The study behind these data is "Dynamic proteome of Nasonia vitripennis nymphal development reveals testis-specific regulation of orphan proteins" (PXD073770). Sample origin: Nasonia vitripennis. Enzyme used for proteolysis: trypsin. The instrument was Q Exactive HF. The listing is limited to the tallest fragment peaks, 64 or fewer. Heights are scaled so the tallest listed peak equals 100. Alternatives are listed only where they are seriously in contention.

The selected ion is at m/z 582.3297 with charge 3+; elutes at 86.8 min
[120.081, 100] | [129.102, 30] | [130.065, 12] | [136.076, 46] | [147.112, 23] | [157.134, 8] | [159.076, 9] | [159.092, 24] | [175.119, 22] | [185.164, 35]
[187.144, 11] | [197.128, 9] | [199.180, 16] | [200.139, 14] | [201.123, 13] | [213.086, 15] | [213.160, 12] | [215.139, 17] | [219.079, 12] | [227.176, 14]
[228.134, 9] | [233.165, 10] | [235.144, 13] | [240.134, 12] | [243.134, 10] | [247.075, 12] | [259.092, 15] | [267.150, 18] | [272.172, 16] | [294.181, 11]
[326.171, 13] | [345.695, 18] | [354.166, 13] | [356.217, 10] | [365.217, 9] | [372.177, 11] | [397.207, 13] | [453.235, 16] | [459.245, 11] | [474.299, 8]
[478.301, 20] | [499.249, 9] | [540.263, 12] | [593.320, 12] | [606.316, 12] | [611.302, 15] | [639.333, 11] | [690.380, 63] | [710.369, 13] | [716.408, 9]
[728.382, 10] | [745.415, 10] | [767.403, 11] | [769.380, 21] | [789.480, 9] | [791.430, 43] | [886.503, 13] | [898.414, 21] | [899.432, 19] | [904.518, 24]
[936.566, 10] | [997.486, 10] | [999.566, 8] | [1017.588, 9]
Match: EELVASVLLTPDLAFK
Confidence: 99%
Modified residues: none
Error: +0.8 ppm
Bonds covered: 10 of 15
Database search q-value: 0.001
From protein: Superoxide dismutase [Cu-Zn] (100113681, A0A7M7IU96)
Precursor neutral mass: 1743.967 Da
Cleavage: one end was not made by the enzyme
Stretches of unproven order: V4-V7, P11-D12
Interpreted peaks: 147.112 y1 +K | 294.181 y2 +F | 365.217 y3 +A | 478.301 y4 +L | 690.380 y6 +PD | 345.695 y6 2+ | 791.430 y7 +T | 904.518 y8 +L | 1017.588 y9 +L | 259.092 b2 +EE | 372.177 b3 +L | 728.382 b7 | 129.102 y1-H2O | 886.503 y8-H2O | 354.166 b3-H2O | 453.235 b4-H2O | 611.302 b6-H2O | 710.369 b7-H2O | 159.076 internal AS | 185.164 internal LV-CO | 187.144 internal LT-CO | 197.128 internal LT-H2O | 199.180 internal LL-CO | 213.086 internal PD | 213.160 internal LV | 215.139 internal LT | 227.176 internal LL | 243.134 internal EL | 326.171 internal PDL | 397.207 internal PDLA | 120.081 immonium F